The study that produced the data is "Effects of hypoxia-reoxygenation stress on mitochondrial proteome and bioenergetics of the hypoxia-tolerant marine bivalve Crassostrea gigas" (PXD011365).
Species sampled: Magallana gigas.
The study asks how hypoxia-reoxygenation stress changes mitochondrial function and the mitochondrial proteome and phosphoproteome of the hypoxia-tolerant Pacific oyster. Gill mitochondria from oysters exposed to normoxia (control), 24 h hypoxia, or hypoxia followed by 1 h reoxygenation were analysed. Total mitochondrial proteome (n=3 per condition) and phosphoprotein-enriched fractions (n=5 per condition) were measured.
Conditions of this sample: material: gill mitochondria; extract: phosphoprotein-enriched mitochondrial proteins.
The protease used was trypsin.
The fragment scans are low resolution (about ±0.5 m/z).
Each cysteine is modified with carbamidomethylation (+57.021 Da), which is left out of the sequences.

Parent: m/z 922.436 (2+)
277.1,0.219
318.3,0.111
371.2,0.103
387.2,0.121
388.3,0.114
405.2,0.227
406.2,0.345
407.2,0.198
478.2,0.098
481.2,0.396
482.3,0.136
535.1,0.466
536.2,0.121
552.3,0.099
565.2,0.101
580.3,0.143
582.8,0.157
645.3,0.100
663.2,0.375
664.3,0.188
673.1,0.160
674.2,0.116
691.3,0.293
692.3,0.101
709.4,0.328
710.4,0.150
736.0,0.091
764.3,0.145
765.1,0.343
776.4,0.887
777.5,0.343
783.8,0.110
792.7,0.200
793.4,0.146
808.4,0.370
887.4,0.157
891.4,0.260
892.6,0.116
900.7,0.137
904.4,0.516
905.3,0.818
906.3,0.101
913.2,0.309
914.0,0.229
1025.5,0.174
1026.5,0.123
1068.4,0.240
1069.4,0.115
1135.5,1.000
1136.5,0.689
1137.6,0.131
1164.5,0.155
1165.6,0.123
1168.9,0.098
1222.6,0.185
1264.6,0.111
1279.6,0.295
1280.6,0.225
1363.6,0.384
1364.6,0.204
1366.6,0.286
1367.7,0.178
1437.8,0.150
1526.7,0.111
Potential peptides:
1) CVFASGSPFDPVVYNGK | 0.99
Calculated monoisotopic mass: 1842.8611 Da | Matched intensity: 50% | Backbone bonds with an ion: 9 of 16 | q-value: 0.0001
Matched peaks:
277.1,0.219 <n/a>
318.3,0.111 <n/a>
371.2,0.103 <n/a>
387.2,0.121 <n/a>
388.3,0.114 <n/a>
405.2,0.227 <n/a>
406.2,0.345 <n/a>
407.2,0.198 <n/a>
478.2,0.098 <b4>
481.2,0.396 <y4>
482.3,0.136 <y4 13C>
535.1,0.466 <n/a>
536.2,0.121 <n/a>
552.3,0.099 <n/a>
565.2,0.101 <b5>
580.3,0.143 <y5>
582.8,0.157 <n/a>
645.3,0.100 <n/a>
663.2,0.375 <n/a>
664.3,0.188 <n/a>
673.1,0.160 <n/a>
674.2,0.116 <n/a>
691.3,0.293 <b7-H2O>
692.3,0.101 <b7-H2O 13C>
709.4,0.328 <b7>
710.4,0.150 <b7 13C>
736.0,0.091 <n/a>
764.3,0.145 <n/a>
765.1,0.343 <n/a>
776.4,0.887 <y7>
777.5,0.343 <y7 13C>
783.8,0.110 <n/a>
792.7,0.200 <n/a>
793.4,0.146 <n/a>
808.4,0.370 <n/a>
887.4,0.157 <n/a>
891.4,0.260 <y8>
892.6,0.116 <n/a>
900.7,0.137 <n/a>
904.4,0.516 <n/a>
905.3,0.818 <n/a>
906.3,0.101 <n/a>
913.2,0.309 <p-H2O 2+>
914.0,0.229 <n/a>
1025.5,0.174 <n/a>
1026.5,0.123 <n/a>
1068.4,0.240 <b10>
1069.4,0.115 <b10 13C>
1135.5,1.000 <y10>
1136.5,0.689 <y10 13C>
1137.6,0.131 <n/a>
1164.5,0.155 <n/a>
1165.6,0.123 <n/a>
1168.9,0.098 <n/a>
1222.6,0.185 <y11>
1264.6,0.111 <b12>
1279.6,0.295 <y12>
1280.6,0.225 <y12 13C>
1363.6,0.384 <b13>
1364.6,0.204 <b13 13C>
1366.6,0.286 <y13>
1367.7,0.178 <y13 13C>
1437.8,0.150 <n/a>
1526.7,0.111 <b14>